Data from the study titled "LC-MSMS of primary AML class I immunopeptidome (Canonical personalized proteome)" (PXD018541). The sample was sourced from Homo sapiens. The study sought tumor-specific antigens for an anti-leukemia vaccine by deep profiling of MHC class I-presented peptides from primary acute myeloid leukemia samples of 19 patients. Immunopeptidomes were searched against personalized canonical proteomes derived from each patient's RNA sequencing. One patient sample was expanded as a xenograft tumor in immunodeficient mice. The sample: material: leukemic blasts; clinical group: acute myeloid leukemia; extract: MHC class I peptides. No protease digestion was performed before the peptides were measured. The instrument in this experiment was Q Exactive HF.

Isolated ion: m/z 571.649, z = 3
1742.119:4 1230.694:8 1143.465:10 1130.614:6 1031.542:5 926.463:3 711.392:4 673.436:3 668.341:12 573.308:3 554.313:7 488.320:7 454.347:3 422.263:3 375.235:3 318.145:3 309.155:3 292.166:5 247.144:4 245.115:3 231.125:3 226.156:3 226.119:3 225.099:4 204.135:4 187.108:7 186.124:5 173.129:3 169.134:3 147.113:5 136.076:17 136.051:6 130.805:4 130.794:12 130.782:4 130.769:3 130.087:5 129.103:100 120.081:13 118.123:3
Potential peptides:
1) KYYKVDENGKISRL: 0.99
Formula: C77H125N21O23
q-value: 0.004
From protein: Ubiquitin-ribosomal protein eS31 fusion protein (RPS27A, P62979)
Species: Homo sapiens
Precursor neutral mass: 1711.925 Da
Order taken from the database: K1-Y2, Y3-K4, D6-E7, G9-K10, S12-L14
Identified fragments: imm Y (136.076); b2+ (292.166); y3+ (375.235); y4+ (488.320); y6+ (673.436); y12++ (711.392); b7+ (926.463); y9+ (1031.542); y10+ (1130.614)